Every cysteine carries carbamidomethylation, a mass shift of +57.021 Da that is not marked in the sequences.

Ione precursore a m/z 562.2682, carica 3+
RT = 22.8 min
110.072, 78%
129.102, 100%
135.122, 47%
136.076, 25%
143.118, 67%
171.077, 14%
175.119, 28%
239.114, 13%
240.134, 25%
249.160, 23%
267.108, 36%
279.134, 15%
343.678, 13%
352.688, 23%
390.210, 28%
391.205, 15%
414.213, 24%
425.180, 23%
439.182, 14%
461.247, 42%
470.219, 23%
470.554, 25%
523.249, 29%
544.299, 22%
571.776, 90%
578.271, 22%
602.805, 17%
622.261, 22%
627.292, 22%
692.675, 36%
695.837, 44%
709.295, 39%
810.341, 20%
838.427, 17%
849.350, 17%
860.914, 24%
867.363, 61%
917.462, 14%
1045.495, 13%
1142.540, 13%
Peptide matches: {"LYHEPPEDDKASQR": "99%"}
Mods: none | Error: -1.5 ppm | Intensity explained: 41% | Bond coverage: 8 of 13 | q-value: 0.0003 | Protein: Calsequestrin-1 (Casq1, O09165) | Taxon: Mus musculus | Observed mass: 1683.783 Da | Specificity: one end was not made by the enzyme | Residues the ladder does not order: L1-Y2, P6-D8, D9-K10, S12-Q13
What each peak is:
110.072 imm H
136.076 imm Y
175.119 y(1)
249.160 a(2)
352.688 y(6)(2+)
390.210 y(3)
414.213 b(3)
439.182 internal-PPED
461.247 y(4)
470.219 y(12)(3+)
470.554 y(12)(3+)+i
523.249 y(9)(2+)
571.776 y(10)(2+)
627.292 y(11)-H2O(2+)
1045.495 y(9)
1142.540 y(10)

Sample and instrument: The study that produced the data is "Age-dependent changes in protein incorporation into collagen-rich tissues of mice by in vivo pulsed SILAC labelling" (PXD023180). The sample is from Mus musculus. Sample conditions: treatment: pulsed SILAC heavy lysine diet. Cleaved with trypsin. Ion dissociation was performed by HCD.